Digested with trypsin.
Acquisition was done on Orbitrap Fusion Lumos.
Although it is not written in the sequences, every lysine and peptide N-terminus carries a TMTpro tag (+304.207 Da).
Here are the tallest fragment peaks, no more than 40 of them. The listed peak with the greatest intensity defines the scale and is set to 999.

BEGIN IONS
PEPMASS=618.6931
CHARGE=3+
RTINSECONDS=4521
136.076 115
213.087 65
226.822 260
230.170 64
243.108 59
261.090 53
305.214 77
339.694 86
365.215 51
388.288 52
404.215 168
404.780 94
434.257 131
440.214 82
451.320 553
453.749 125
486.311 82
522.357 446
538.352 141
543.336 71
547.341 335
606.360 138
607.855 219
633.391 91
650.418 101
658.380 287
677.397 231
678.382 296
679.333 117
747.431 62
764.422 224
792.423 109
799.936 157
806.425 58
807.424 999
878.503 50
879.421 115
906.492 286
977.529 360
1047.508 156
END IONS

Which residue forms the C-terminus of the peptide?
Lysine [K].

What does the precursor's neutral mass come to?
The m/z less the proton mass (1.00728), all multiplied by 3, is 1853.057 Da.

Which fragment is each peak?
451.320,y(1) +K
522.357,y(2) +A
650.418,y(3) +Q
434.257,b(1) +E
547.341,b(2) +I
678.382,b(3) +M
807.424,b(4) +Q[Deamidated]
906.492,b(5) +V
977.529,b(6) +A
633.391,y(3)-NH3
747.431,y(4)-NH3
878.503,a(5)
243.108,NQ internal
261.090,MQ[Deamidated] internal
305.214,tag ion

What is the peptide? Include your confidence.
EIMQ[Deamidated]VALNQAK
Probability correct: 0.99

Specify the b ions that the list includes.
b1, b2, b3, b4, b5 and b6.